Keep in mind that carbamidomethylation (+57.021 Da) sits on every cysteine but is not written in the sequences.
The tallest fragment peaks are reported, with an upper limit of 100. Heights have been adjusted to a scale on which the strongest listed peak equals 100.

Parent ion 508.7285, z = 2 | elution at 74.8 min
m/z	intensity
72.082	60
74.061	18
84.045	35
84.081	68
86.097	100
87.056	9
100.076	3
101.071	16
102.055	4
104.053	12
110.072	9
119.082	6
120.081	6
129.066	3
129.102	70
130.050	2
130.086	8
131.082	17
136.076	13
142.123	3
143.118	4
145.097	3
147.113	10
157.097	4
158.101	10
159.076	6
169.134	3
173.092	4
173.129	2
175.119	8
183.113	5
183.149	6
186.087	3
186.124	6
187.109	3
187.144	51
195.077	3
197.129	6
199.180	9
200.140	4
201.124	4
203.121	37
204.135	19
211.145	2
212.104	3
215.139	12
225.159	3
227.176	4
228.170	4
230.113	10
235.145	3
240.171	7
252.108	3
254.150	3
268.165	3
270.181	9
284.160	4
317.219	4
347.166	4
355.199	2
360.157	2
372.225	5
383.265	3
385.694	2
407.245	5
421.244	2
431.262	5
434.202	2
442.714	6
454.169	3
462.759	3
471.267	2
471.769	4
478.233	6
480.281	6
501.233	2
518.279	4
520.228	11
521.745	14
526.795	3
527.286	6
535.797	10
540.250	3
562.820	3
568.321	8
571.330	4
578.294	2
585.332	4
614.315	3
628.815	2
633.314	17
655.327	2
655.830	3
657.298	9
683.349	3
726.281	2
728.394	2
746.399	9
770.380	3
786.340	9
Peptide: MVEFYGDR
Reliability: 80%
Other contenders: n/a
Observed mass: 1015.442 Da
Fragment annotation:
m/z 175.119: y1+
m/z 347.166: y3+
m/z 657.298: y5+
m/z 786.340: y6+
m/z 360.157: b3+
m/z 434.202: y7-H2O++
m/z 203.121: a2+
m/z 72.082: immonium V
m/z 84.045: immonium E-H2O
m/z 102.055: immonium E
m/z 104.053: immonium M
m/z 120.081: immonium F
m/z 136.076: immonium Y
Probable second peptide in the scan: GVILINCAR (2+), giving b2+ 157.097, b3+ 270.181, b4+ 383.265, y4+ 520.228, y5+ 633.314, y6+ 746.399

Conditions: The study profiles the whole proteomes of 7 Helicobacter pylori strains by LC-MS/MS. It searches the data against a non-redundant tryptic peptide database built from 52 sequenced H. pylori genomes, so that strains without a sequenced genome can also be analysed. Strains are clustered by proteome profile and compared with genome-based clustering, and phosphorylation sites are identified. Conditions of this sample: organism: Helicobacter pylori. enzyme=trypsin.